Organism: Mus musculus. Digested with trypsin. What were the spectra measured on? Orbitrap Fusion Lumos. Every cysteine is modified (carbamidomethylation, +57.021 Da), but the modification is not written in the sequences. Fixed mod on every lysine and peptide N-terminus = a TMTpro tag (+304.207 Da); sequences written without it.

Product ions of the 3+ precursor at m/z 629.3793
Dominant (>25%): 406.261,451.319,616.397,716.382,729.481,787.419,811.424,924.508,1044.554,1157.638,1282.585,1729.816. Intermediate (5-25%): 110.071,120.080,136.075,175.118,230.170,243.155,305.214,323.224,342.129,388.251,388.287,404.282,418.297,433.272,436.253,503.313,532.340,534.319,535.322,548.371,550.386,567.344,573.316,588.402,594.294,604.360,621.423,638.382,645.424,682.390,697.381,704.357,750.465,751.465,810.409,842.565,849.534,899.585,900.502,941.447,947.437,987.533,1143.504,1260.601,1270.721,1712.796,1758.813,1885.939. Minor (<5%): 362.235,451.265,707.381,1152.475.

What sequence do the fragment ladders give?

The precursor, m/z 629.3793 with charge state 3+, has neutral mass 1885.116 Da.

From the C-terminus, the y series, with water plus one proton (19.018) as its origin:
y1 175.118: +156.100 = R
y3 451.265: +276.147 = a gap consistent with L/I + Y
y5 716.382: +265.117 = a gap consistent with H + Q
y6 787.419: +71.037 = A
y7 900.502: +113.083 = L/I
y8 987.533: +87.031 = S
y9 1044.554: +57.021 = G
y10 1157.638: +113.084 = L/I
y11 1270.721: +113.083 = L/I
From the end of the y ladder to the whole peptide (MH+): 615.40 = an unread stretch

Series: b; read from: N-terminus; start: a proton (1.007):
b1 406.261: +405.254 = T with the terminal +304.21
b2 503.313: +97.052 = P
b3 616.397: +113.084 = L/I
b4 729.481: +113.084 = L/I
b5 842.565: +113.084 = L/I
b6 899.585: +57.020 = G

Putting the steps together: TPLLLGSLA[gap 265.117][gap 276.147]R. This is not a full sequence. Mass does not tell L from I, so L stands for either.

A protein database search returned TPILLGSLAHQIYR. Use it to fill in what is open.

HQ weighs 265.117, for the gap of 265.117.
IY weighs 276.147, for the gap of 276.147.
Whole peptide: calculated 1885.111 Da, measured 1885.116.

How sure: 99%
Identified fragments: 175.118 y1, 451.265 y3, 716.382 y5, 787.419 y6, 900.502 y7, 987.533 y8, 1044.554 y9, 1157.638 y10, 1270.721 y11, 406.261 b1, 503.313 b2, 616.397 b3, 729.481 b4, 842.565 b5, 899.585 b6, 588.402 a3, 110.071 imm H, 136.075 imm Y, 305.214 whole tag